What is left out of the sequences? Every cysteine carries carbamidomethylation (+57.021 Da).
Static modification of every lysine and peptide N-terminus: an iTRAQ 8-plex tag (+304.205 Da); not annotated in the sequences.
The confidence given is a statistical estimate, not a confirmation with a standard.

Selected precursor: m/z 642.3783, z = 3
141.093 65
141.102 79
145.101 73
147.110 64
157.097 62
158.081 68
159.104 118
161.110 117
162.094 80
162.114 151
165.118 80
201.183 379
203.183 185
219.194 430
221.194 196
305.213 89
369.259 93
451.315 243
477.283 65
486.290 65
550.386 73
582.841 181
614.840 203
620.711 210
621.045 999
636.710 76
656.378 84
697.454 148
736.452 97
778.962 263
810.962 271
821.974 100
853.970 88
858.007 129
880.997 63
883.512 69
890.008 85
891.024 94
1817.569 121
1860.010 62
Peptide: KM[+15.9949]SAADFVK (99%)
Modified residues: oxidation on M2 | Monoisotopic mass: 1924.1220 Da | Error: -4.6 ppm | Backbone bonds with an ion: 6 of 8 | Order taken from the database: M2-S3, A5-D6
Peak annotations: 621.045 = prec-CH4SO(3+); 451.315 = y(1); 614.840 = b(6)(2+); 697.454 = y(3); 369.259 = b(1)(2+); 305.213 = tag ion; 550.386 = y(2); 883.512 = y(5); 486.290 = b(3)(2+); 477.283 = b(3)-H2O(2+)

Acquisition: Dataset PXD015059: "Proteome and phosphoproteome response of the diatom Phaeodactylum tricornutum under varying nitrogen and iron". Material from Phaeodactylum tricornutum was analysed. The sample: material: cells; fraction: fraction 3. Source instrument: LTQ Orbitrap Velos.